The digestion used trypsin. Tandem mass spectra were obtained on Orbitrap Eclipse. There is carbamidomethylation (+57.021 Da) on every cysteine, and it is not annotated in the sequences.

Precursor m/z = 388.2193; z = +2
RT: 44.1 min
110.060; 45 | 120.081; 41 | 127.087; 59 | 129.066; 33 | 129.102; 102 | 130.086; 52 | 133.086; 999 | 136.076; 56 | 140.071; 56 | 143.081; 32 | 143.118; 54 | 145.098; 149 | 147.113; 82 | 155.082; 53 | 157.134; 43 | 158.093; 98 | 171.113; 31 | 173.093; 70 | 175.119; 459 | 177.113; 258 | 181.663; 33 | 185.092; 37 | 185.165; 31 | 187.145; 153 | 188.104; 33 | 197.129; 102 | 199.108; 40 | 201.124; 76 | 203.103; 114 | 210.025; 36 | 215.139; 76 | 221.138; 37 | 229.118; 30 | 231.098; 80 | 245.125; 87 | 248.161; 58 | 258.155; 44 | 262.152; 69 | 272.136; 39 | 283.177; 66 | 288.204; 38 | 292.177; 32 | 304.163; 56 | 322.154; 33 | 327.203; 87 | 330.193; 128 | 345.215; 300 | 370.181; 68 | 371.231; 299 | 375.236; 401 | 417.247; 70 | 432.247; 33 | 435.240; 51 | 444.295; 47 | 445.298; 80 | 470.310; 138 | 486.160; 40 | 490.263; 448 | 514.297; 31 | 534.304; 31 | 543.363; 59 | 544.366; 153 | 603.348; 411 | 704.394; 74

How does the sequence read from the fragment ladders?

Precursor m/z 388.2193 at 2+ works out to 774.424 Da neutral mass.

From a start of water plus a proton (19.018), the y ions read from the C-terminal end:
y1 175.119: +156.101 = R
y2 262.152: +87.033 = S
y3 375.236: +113.084 = L/I
y4 490.263: +115.027 = D
y5 603.348: +113.085 = L/I
y6 704.394: +101.046 = T
The whole peptide (MH+) lies 71.04 above the last y ion, matching A

The matched peptide is ATLDLSR, calculated mass 774.424 Da. Note that the steps do not separate L from I.

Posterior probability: 0.99
Peaks accounted for: 145.098 is a(2), 155.082 is b(2)-18, 158.093 is y(1)-17, 173.093 is b(2), 175.119 is y(1), 245.125 is y(2)-17, 262.152 is y(2), 375.236 is y(3), 490.263 is y(4), 603.348 is y(5), 704.394 is y(6)